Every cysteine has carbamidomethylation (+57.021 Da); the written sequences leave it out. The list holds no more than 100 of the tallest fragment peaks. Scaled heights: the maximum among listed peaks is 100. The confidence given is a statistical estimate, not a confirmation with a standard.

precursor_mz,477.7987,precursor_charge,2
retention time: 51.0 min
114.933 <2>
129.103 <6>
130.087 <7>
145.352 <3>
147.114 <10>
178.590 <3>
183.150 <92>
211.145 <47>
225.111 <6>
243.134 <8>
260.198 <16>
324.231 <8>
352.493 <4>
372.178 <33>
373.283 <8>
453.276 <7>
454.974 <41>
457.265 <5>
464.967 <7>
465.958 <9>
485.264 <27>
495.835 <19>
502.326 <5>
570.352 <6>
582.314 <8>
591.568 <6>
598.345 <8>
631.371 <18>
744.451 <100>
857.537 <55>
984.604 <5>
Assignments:
129.103 y1-H2O
130.087 y1-NH3
147.114 y1
183.150 a2
211.145 b2
243.134 LE internal
260.198 y2
324.231 b3
372.178 LEQ[+0.9840] internal
373.283 y3
453.276 b4
485.264 LLEQ[+0.9840] internal
502.326 y4
582.314 b5
631.371 y5
744.451 y6
857.537 y7
Top candidate: PLLEQ[+0.9840]LLK - 0.99
Formula: C45H79N9O13
Precursor error: +3.3 ppm
Bonds covered: 7 of 7
Species: Homo sapiens
Observed mass: 953.583 Da
Order not shown by the fragments: none

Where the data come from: The specimen is from Homo sapiens. Protein cleavage by trypsin. The method of fragmentation was HCD.